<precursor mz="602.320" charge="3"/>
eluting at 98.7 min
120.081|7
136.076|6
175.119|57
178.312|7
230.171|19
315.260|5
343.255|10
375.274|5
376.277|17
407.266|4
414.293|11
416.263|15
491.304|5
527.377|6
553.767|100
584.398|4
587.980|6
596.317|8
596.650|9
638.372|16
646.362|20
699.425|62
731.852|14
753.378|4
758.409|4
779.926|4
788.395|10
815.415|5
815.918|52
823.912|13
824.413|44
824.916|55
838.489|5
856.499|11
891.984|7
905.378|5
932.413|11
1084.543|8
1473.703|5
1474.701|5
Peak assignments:
y1 175.119
y9 1084.543
y13^2 731.852
b1 343.255
b2 414.293
b3 527.377
b4 584.398
a1 315.260
parent-18^3 596.317
parent-17^3 596.650
immonium F 120.081
immonium Y 136.076
tag ion 230.171
Best candidate: (+229.16)-LAIGDLATQYFADR with a sodium ion in place of a proton (+21.982 Da); the site is not settled
Chance of being right: 40%

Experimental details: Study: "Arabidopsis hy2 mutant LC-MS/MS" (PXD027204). This one is from Arabidopsis thaliana. Experimental condition: strain: Col-4; material: seedlings; genotype: wild type; medium: half-strength Murashige and Skoog, 1% sucrose, agar; fraction: 5. Peptides were generated by digestion with trypsin. The spectra come from Orbitrap Fusion Lumos, and fragmentation was by HCD.